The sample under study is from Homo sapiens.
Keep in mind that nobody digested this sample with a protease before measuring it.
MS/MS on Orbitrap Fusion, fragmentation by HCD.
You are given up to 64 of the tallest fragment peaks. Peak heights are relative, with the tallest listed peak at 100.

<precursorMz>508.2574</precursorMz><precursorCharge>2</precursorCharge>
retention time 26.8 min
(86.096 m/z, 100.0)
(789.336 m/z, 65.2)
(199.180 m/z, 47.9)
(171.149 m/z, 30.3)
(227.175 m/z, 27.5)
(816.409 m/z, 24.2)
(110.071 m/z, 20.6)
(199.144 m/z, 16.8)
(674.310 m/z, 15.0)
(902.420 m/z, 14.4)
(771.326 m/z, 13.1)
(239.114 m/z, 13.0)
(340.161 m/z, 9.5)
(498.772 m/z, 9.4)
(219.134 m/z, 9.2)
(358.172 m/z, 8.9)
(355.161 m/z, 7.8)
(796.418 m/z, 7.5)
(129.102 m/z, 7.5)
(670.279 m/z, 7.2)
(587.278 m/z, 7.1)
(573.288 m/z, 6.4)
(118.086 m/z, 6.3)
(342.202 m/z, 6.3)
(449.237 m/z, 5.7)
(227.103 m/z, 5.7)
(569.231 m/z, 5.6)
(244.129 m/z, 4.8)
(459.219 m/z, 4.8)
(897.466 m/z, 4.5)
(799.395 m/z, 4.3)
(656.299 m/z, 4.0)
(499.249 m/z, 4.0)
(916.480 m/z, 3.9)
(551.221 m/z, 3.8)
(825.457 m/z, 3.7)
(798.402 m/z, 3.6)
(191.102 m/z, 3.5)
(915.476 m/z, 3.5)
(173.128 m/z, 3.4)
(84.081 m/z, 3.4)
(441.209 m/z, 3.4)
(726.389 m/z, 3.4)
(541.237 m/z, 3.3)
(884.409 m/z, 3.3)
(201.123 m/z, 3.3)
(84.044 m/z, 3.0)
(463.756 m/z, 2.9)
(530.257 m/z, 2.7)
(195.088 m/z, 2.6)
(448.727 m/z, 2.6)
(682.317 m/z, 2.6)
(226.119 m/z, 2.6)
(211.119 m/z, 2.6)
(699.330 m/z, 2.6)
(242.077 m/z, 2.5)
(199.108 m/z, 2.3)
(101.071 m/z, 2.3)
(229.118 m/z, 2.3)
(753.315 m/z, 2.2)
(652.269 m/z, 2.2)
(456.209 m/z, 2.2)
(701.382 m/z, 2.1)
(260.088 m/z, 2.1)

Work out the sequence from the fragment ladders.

The precursor ion at m/z 508.2574 carries charge 2+, so its neutral mass is 1014.500 Da.

y ladder, read from the C-terminal end, beginning with water plus a proton (19.018):
y ion 358.172: +339.154 = unidentified residues
y ion 459.219: +101.047 = T
y ion 530.257: +71.038 = A
y ion 587.278: +57.021 = G
y ion 674.310: +87.032 = S
y ion 789.336: +115.026 = D
y ion 902.420: +113.084 = L/I
MH+ exceeds the last y ion by 113.09, corresponding to L/I

b-ion series, N-terminus onward, starting at 1.007 (a proton):
b2 227.175: +226.168 = tentatively L/I + L/I
b3 342.202: +115.027 = D

Reading, N- to C-terminus: LLDSGAT{339.154} (unresolved stretches are given as masses). L stands for leucine or isoleucine, which have the same mass.

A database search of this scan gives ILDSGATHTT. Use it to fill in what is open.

339.154 = HTT (calculated 339.154)
Whole peptide: calculated 1014.498 Da, measured 1014.500.

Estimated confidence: 0.99
Ions assigned: Imm-L/I 86.096, Imm-H 110.071, a2 199.180, LD-CO internal 201.123, TH-CO internal 211.119, b2 227.175, LD internal 229.118, TH internal 239.114, DSG-H2O internal 242.077, DSG internal 260.088, y3-H2O 340.161, b3 342.202, y3 358.172, y4-H2O 441.209, b9++ 448.727, y4 459.219, precursor-H2O++ 499.249, y5 530.257, y6 587.278, y7-H2O 656.299, y7 674.310, y8-H2O 771.326, y8 789.336, y9-H2O 884.409, y9 902.420
Likely co-fragmented peptide: VVDKPEQTV/2 at m/z 507.78, with y1 118.086, b2 199.144, y2 219.134, y5 573.288, y6 701.382, b7 796.418, y7 816.409, b8 897.466, y8 915.476